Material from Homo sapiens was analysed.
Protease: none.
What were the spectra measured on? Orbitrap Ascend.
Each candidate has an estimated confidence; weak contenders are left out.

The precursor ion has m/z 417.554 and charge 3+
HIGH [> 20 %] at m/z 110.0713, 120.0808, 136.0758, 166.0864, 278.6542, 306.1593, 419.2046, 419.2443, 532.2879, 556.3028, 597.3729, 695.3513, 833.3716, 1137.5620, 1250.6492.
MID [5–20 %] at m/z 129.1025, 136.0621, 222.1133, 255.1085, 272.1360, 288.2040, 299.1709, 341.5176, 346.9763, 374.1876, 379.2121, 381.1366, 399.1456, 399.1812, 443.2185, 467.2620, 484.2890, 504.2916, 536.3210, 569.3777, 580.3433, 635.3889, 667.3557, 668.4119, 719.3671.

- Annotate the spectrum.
  110.0713 is Imm-H, 120.0808 is Imm-F, 136.0758 is Imm-Y, 255.1085 is b2-NH3, 272.1360 is b2, 278.6542 is y4++, 288.2040 is y2, 379.2121 is y8+++, 419.2046 is b3, 419.2443 is y3, 504.2916 is a4, 532.2879 is b4, 556.3028 is y4, 667.3557 is a5, 695.3513 is b5, 719.3671 is y5, 1250.6492 is p

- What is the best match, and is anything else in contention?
  1. DRFLYHMRL [very high]